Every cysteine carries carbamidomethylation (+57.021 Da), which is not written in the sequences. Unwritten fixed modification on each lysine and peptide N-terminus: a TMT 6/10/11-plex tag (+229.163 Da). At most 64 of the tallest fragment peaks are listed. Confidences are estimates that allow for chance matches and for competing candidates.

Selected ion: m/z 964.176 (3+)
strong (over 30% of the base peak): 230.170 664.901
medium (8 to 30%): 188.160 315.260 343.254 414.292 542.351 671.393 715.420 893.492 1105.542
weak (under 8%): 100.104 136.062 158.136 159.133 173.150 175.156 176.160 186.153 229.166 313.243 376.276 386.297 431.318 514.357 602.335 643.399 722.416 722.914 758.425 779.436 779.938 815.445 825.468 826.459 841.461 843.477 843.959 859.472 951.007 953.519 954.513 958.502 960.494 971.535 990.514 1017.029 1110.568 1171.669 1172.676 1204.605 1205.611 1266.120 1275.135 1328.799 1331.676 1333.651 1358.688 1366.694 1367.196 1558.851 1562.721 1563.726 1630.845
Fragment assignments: [(376.276, "y_1"), (602.335, "y_3"), (715.420, "y_4"), (843.477, "y_5"), (971.535, "y_6"), (1328.799, "y_7"), (664.901, "y_7^2"), (722.416, "y_8^2"), (779.436, "y_9^2"), (843.959, "y_10^2"), (893.492, "y_11^2"), (951.007, "y_12^2"), (1110.568, "y_15^2"), (343.254, "b_1"), (414.292, "b_2"), (542.351, "b_3"), (671.393, "b_4"), (758.425, "b_5"), (859.472, "b_6"), (990.514, "b_7"), (1105.542, "b_8"), (1204.605, "b_9"), (1333.651, "b_10"), (1562.721, "b_12"), (960.494, "b_13^2"), (825.468, "y_5-18"), (826.459, "y_5-17"), (953.519, "y_6-18"), (954.513, "y_6-17"), (1266.120, "y_18-17^2"), (841.461, "b_6-18"), (315.260, "a_1"), (386.297, "a_2"), (514.357, "a_3"), (643.399, "a_4"), (958.502, "prec-17^3"), (230.170, "cleaved tag"), (722.914, "y_8^2 isotope"), (779.938, "y_9^2 isotope"), (1205.611, "b_9 isotope"), (1563.726, "b_12 isotope")]
Ranking:
1) LAQESTMDVENDKQQLD(-h2o)EK 75%
2) LAQESTMDVENDKQQLDE(-h2o)K 10%
Localization is not certain.
Taxon: Mus musculus

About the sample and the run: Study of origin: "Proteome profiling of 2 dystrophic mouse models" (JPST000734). The material is from Mus musculus. Conditions of this sample: strain: C57BL/6 background; material: tibialis anterior muscle; health: mixed: healthy and Duchenne muscular dystrophy models; time: 16 weeks of age; multiplexed genotypes: wild type, mdx, mdx52 (3 mice each); fraction: IEF fraction 32. Proteolysis: trypsin. Tandem mass spectra were obtained on Q Exactive by means of HCD fragmentation.